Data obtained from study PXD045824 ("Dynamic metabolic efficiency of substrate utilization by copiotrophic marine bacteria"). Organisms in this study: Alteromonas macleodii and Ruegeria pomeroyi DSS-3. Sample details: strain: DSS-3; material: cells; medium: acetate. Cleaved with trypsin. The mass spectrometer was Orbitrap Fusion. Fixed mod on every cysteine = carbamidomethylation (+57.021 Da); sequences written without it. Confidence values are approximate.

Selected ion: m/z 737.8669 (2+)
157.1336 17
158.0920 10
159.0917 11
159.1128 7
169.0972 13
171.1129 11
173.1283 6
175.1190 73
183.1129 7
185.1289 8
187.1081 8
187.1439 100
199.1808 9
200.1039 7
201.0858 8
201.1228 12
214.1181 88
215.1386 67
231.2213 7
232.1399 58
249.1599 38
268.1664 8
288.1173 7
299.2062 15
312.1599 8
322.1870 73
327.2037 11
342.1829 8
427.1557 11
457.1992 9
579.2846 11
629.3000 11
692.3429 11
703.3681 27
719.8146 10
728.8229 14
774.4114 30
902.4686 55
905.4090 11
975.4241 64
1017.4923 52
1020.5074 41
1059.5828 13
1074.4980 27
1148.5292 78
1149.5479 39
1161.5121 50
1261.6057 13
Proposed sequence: AAAIMDGAATIAADGR
Estimated probability: 99%
Modified residues: none
Calculated monoisotopic mass: 1473.7246 Da
Mass error: -3.6 ppm
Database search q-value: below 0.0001
Source protein: Biosynthetic peptidoglycan transglycosylase (mtgA, Q3V7J1)
Position in protein: 222-237
Species: Ruegeria pomeroyi
Measured neutral mass: 1473.719 Da
Fragment annotation:
157.1336 17 unknown
158.0920 10 y1-NH3
159.0917 11 unknown
159.1128 7 unknown
169.0972 13 unknown
171.1129 11 unknown
173.1283 6 unknown
175.1190 73 y1
183.1129 7 unknown
185.1289 8 unknown
187.1081 8 unknown
187.1439 100 unknown
199.1808 9 unknown
200.1039 7 internal-GAA
201.0858 8 unknown
201.1228 12 unknown
214.1181 88 b3
215.1386 67 unknown
231.2213 7 unknown
232.1399 58 y2
249.1599 38 unknown
268.1664 8 unknown
288.1173 7 unknown
299.2062 15 a4
312.1599 8 unknown
322.1870 73 unknown
327.2037 11 b4
342.1829 8 unknown
427.1557 11 unknown
457.1992 9 unknown
579.2846 11 unknown
629.3000 11 unknown
692.3429 11 unknown
703.3681 27 y7
719.8146 10 unknown
728.8229 14 unknown
774.4114 30 y8
902.4686 55 y10
905.4090 11 unknown
975.4241 64 unknown
1017.4923 52 y11
1020.5074 41 unknown
1059.5828 13 unknown
1074.4980 27 unknown
1148.5292 78 y12
1149.5479 39 unknown
1161.5121 50 unknown
1261.6057 13 y13